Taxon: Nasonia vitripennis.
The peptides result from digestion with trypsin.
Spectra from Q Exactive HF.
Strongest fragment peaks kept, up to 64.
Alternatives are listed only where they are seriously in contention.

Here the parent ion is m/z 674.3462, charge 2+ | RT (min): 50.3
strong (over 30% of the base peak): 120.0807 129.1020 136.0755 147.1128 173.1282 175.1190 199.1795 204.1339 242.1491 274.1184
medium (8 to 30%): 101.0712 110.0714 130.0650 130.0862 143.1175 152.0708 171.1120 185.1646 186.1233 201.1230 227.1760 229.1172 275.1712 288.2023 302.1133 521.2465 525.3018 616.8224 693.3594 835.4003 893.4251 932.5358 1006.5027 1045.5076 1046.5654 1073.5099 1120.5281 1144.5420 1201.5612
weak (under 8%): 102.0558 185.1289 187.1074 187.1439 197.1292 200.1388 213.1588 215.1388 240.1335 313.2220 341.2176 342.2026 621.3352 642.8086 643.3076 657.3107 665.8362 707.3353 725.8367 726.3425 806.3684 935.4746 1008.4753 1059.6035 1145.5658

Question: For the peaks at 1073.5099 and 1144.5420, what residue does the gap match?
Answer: The gap comes to 71.0321. The residue that fits is alanine (A), residue mass 71.0371.

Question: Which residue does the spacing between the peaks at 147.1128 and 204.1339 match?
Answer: The interval measures 57.0211 and matches glycine (G), residue mass 57.0215.

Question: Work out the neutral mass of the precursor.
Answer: Take the m/z, subtract 1.00728, multiply what remains by 2, and you get 1346.678 Da.

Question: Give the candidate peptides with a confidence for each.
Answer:
1. DWNSFRPAVAGK [99%]

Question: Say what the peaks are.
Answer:
- 120.0807: imm F
- 129.1020: y1-H2O
- 130.0862: y1-NH3
- 147.1128: y1
- 186.1233: y2-H2O
- 187.1074: y2-NH3
- 204.1339: y2
- 242.1491: AVA internal
- 274.1184: a2
- 275.1712: y3
- 302.1133: b2
- 525.3018: y6-NH3
- 616.8224: y11^2
- 665.8362: precursor-NH3^2
- 806.3684: b6
- 932.5358: y9
- 1046.5654: y10
- 1073.5099: b9
- 1144.5420: b10
- 1201.5612: b11

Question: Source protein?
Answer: Uncharacterized protein (A0A7M7LJE6), residues 569 to 580.

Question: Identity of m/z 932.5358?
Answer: m/z 932.5358 is due to y9, that is, the last 9 residues (SFRPAVAGK), charge 1+.